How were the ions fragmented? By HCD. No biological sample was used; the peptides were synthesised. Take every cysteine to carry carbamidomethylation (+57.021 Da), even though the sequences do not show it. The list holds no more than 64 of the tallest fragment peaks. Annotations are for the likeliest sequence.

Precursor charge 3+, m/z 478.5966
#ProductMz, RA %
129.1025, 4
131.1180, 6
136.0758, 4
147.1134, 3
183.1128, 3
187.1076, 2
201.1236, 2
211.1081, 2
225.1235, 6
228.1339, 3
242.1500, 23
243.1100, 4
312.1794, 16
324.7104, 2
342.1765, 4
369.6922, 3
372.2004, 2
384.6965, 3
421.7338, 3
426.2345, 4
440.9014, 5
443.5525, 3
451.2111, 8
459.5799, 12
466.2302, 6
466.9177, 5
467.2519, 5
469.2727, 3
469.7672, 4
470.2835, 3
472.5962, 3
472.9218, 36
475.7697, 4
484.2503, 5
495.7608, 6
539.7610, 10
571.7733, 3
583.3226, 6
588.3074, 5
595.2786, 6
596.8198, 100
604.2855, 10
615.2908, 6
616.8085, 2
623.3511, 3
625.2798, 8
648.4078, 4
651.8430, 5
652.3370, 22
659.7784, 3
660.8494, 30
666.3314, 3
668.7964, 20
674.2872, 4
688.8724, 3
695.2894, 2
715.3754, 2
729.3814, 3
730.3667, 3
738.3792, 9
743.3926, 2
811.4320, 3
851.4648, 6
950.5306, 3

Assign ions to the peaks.
y1-H2O at 129.1025 | y1 at 147.1134 | b2-NH3 at 225.1235 | internal QV at 228.1339 | b2 at 242.1500 | internal QN at 243.1100 | y5++ at 312.1794 | internal NQV at 342.1765 | y6++ at 369.6922 | y7++ at 426.2345 | y11+++ at 440.9014 | y8-NH3++ at 467.2519 | precursor-H2O+++ at 472.5962 | precursor-NH3+++ at 472.9218 | y8++ at 475.7697 | b4 at 484.2503 | b5 at 583.3226 | y10-NH3++ at 588.3074 | y10++ at 596.8198 | y5 at 623.3511 | y11-H2O++ at 651.8430 | y11-NH3++ at 652.3370 | y11++ at 660.8494 | y6 at 738.3792 | b7 at 811.4320 | y7 at 851.4648 | y8 at 950.5306

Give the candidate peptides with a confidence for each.
LQNQVLDSKNFK (confidence 0.99)